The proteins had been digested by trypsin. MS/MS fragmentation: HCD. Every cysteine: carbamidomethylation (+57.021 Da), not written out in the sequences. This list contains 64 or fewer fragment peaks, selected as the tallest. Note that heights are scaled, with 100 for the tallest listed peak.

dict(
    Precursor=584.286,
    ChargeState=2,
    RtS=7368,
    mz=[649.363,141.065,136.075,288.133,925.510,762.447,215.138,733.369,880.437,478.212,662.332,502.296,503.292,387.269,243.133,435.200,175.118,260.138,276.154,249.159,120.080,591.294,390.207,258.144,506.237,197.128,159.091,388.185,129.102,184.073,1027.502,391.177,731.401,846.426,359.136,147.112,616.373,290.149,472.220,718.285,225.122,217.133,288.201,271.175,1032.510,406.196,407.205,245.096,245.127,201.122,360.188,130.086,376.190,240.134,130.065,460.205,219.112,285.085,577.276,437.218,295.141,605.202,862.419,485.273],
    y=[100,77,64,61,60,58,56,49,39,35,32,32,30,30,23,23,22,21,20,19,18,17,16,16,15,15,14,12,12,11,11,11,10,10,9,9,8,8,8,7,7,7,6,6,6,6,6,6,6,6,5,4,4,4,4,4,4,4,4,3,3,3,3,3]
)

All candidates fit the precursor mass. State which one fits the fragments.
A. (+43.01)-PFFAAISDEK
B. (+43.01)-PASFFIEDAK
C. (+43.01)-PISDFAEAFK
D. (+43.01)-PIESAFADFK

(A)
Count the b and y ions that match: 14 for A, 3 for B, 3 for C and 3 for D.

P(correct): 99%
Identified fragments: 120.080 is Imm-F | 129.102 is y1-H2O | 130.086 is y1-NH3 | 141.065 is b1 | 147.112 is y1 | 258.144 is y2-H2O | 260.138 is a2 | 276.154 is y2 | 288.133 is b2 | 290.149 is internal FAA | 391.177 is y3 | 407.205 is a3 | 435.200 is b3 | 437.218 is internal FFAA | 460.205 is y4-H2O | 478.212 is y4 | 506.237 is b4 | 577.276 is b5 | 591.294 is y5 | 662.332 is y6 | 733.369 is y7 | 862.419 is y8-H2O | 880.437 is y8 | 1027.502 is y9